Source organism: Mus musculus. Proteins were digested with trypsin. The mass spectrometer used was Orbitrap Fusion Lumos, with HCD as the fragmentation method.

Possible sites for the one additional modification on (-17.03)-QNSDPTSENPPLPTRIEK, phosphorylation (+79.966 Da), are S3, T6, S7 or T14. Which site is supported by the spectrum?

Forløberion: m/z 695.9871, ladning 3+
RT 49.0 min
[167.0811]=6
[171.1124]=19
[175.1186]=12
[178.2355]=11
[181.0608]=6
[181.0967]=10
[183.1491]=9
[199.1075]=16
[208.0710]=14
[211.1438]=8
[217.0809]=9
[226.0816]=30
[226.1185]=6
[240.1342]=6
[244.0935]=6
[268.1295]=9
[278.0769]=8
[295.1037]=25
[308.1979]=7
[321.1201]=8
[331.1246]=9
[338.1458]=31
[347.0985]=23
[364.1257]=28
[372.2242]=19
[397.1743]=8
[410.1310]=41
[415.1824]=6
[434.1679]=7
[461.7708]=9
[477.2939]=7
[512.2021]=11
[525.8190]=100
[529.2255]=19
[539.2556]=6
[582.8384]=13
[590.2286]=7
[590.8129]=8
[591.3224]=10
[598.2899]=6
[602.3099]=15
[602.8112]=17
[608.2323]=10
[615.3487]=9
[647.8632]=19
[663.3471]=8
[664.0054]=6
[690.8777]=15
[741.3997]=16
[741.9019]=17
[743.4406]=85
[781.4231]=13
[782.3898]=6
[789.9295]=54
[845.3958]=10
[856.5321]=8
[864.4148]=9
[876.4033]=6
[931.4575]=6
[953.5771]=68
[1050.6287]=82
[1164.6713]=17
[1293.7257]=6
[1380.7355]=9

Compatible with y13(2+) at 741.3997 and y14(2+) at 789.9295: S3. Not compatible: T6. There is a fit between y12(2+) at 690.8777, y13(2+) at 741.3997 and y14(2+) at 789.9295 and S3, and none between y12(2+) at 690.8777, y13(2+) at 741.3997 and y14(2+) at 789.9295 and S7. For y9(2+) at 525.8190, y6 at 743.4406 and y9 at 1050.6287, S3 gives a match and placement on T14 gives none. The site turns out to be S3: (-17.03)-QNS(+79.97)DPTSENPPLPTRIEK.

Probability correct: 99%
Fragment ions: 525.8190 [y9(2+)], 743.4406 [y6], 1050.6287 [y9], 953.5771 [y8], 789.9295 [y14(2+)], 410.1310 [b4-H3PO4], 226.0816 [b2], 295.1037 [b3-H3PO4], 529.2255 [PTSEN internal], 372.2242 [y6(2+)], 171.1124 [PT-CO internal], 741.9019 [y13(2+) isotope], 1164.6713 [y10], 199.1075 [PT internal], 741.3997 [y13(2+)], 690.8777 [y12(2+)], 208.0710 [b2-H2O], 582.8384 [y10(2+)], 781.4231 [y14-NH3(2+)], 181.0967 [PT-H2O internal], 608.2323 [b6-H3PO4], 331.1246 [SEN internal], 183.1491 [PL-CO internal], 1380.7355 [y12], 217.0809 [SE internal], 211.1438 [PL internal], 856.5321 [y7], 477.2939 [y8(2+)], 308.1979 [PPL internal], 1293.7257 [y11], 244.0935 [EN internal], 415.1824 [PTSE internal]